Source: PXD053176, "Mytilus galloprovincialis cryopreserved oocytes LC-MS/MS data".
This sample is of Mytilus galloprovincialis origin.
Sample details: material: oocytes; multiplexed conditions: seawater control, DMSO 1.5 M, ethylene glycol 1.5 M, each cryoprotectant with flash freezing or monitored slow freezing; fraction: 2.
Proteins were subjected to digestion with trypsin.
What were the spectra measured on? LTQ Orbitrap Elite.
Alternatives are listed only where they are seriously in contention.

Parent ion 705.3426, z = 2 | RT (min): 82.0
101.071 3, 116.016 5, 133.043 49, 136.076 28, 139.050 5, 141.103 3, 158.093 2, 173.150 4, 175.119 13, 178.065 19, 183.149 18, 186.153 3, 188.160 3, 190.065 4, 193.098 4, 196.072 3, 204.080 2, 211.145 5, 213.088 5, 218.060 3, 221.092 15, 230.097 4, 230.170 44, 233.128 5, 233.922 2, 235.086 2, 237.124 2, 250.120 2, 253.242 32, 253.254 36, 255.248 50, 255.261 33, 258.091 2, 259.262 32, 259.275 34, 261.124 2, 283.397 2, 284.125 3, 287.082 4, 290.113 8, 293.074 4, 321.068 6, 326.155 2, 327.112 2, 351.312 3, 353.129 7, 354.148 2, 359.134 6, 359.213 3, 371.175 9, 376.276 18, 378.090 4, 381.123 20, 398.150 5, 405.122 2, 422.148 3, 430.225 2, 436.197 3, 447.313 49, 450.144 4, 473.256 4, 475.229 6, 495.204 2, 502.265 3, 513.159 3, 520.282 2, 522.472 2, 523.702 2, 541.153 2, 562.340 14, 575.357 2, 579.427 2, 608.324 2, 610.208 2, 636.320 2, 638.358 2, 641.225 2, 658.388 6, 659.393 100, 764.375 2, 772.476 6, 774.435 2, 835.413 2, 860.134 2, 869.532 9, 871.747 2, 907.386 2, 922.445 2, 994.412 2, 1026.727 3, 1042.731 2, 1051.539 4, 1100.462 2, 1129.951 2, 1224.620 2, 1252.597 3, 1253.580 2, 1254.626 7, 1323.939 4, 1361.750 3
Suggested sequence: YGC(cam)C(cam)PIPDAK(tmt)
Reliability: 99%
Explained intensity: 44%
Backbone bonds with an ion: 8 of 9
From protein: Granulins domain-containing protein (MGAL_10B073416, A0A8B6EV71)
Protein positions: 231-240
Protein's organism: Mytilus galloprovincialis
Observed mass: 1408.671 Da
Residues the ladder does not order: Y1-G2
Assigned peaks:
- imm(C(cam)), 133.043
- imm(Y), 136.076
- a2, 193.098
- b2, 221.092
- cleaved tag, 230.170
- int PDA, 284.125
- a3, 353.129
- int C(cam)PI, 371.175
- y1, 376.276
- int GC(cam)C(cam), 378.090
- b3, 381.123
- y2, 447.313
- a4, 513.159
- b4, 541.153
- y3, 562.340
- y4, 659.393
- y5, 772.476
- y6, 869.532